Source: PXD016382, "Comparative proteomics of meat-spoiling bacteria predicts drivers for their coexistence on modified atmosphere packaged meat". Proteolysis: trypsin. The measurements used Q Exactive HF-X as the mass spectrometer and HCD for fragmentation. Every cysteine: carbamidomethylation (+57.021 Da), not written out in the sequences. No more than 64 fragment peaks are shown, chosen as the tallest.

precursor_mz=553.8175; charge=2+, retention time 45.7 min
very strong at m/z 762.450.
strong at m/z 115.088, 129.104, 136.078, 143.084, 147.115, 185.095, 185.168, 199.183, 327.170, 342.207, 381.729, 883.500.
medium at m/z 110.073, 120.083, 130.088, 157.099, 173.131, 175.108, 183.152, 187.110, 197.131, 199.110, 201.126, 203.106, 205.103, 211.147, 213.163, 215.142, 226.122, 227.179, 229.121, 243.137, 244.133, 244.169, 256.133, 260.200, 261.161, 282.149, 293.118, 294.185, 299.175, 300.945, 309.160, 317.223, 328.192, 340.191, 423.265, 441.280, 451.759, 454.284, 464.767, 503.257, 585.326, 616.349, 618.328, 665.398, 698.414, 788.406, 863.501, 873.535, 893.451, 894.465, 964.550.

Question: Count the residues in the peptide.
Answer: Length: 10 residues.

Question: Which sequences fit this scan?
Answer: AATTPIEYLK
Probability: 99%

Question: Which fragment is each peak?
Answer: a_2 (115.088), y_1-H2O (129.104), y_1-NH3 (130.088), immonium Y (136.078), b_2 (143.084), y_1 (147.115), b_3-H2O (226.122), b_3 (244.133), y_2 (260.200), b_4-H2O (327.170), PIE internal (340.191), y_6^2 (381.729), y_3 (423.265), PIEY internal (503.257), y_5 (665.398), y_6 (762.450), y_7 (863.501), y_8 (964.550)

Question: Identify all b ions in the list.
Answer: b2 and b3.

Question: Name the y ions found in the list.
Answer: y1, y2, y3, y5, y6, y7 and y8.

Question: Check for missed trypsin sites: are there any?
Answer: No missed sites.